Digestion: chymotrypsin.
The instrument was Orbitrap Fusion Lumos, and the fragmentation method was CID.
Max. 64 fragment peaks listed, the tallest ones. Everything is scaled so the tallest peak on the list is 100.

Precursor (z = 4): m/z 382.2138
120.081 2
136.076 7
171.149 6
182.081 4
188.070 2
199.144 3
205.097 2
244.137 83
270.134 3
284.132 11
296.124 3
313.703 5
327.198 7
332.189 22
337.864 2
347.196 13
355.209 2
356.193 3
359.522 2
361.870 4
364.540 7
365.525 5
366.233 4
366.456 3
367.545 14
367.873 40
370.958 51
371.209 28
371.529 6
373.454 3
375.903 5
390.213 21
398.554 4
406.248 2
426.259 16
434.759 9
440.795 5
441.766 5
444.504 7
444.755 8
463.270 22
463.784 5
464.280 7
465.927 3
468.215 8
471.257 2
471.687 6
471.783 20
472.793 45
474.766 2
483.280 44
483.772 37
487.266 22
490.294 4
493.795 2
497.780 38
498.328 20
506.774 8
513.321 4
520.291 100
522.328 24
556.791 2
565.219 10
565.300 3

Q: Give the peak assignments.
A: 205.097 y1, 390.213 y3, 487.266 y4, 244.137 y4^2, 406.248 b7^2, 434.759 b8^2, 463.270 b9^2, 520.291 b10^2, 347.196 b10^3, 398.554 b12^3, 513.321 internal LRRS

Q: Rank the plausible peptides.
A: LLRRSNAGGNPGKW
Posterior probability: 99%

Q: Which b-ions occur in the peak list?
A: b7, b8, b9, b10 and b12.

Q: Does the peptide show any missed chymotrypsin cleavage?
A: Yes: after L1 and L2 (2 in all).

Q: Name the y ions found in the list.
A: y1, y3 and y4.

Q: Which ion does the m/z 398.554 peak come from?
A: Assignment for m/z 398.554: b12^3, i.e. the first 12 residues (LLRRSNAGGNPG), charge 3+.